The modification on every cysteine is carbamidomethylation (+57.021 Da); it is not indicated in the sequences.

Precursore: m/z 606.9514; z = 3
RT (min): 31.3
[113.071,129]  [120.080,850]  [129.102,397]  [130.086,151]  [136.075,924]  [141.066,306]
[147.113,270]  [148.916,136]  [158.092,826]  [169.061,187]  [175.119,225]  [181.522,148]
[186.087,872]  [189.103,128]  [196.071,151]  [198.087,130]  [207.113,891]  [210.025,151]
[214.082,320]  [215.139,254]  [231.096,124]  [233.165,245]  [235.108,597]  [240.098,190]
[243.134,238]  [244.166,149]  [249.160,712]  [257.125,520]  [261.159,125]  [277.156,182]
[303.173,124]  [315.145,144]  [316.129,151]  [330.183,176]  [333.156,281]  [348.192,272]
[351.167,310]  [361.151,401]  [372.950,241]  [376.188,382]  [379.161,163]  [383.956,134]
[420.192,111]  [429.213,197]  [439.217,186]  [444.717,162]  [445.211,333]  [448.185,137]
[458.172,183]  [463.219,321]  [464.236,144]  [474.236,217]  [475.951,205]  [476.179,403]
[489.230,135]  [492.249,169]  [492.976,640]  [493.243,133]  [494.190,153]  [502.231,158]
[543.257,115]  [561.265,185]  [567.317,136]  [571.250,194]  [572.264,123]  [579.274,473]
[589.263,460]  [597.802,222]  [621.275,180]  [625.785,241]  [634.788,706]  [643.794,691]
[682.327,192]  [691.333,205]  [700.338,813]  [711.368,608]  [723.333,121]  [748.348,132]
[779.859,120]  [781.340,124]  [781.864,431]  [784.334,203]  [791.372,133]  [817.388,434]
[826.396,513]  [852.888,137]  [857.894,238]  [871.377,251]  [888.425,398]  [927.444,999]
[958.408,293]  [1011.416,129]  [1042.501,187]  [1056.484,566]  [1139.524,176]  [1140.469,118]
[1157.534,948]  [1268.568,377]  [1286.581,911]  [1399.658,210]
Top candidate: NAAYIETETDGSKYEK
Certainty: secure, 99%
Modifications: none; Chemical formula: C78H119N19O31; Calculated mass: 1817.8319 Da; Matched intensity: 56%; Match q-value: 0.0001; Protein: Uncharacterized protein (KIW84_013911, A0A9D5BLN9); Species: Pisum sativum; Measured neutral mass: 1817.832 Da; Stretches of unproven order: G11-S12, Y14-E15
Fragment assignments:
129.10  y1-H2O
130.09  y1-NH3
136.08  imm. Y
147.11  y1
158.09  a2
169.06  b2-NH3
186.09  b2
207.11  int(AY-CO)
215.14  int(IE-CO)
231.10  int(ET)
235.11  int(AY)
240.10  b3-NH3
243.13  int(IE)
249.16  int(YI-CO)
257.13  b3
277.16  int(YI)
348.19  int(AYI)
420.19  b4
439.22  y3
567.32  y4
579.27  y10²⁺
634.79  y11-H2O²⁺
643.79  y11²⁺
691.33  y12-H2O²⁺
700.34  y12²⁺
711.37  y6
781.86  y13²⁺
817.39  y14²⁺
826.40  y7
852.89  y15²⁺
927.44  y8
1056.48  y9
1139.52  y10-H2O
1157.53  y10
1268.57  y11-H2O
1286.58  y11
1399.66  y12

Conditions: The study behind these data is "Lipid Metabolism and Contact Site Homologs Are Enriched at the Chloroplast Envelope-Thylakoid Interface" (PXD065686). Sample source (organism): Lathyrus oleraceus. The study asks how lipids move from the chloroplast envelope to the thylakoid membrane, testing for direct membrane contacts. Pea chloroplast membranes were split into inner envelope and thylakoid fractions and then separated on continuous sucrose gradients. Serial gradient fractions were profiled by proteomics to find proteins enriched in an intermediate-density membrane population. Sample details: material: chloroplast membrane fraction; extract: sucrose gradient membrane fraction, in-gel tryptic digest. Enzyme used for proteolysis: trypsin. The instrument in this experiment was Orbitrap Eclipse.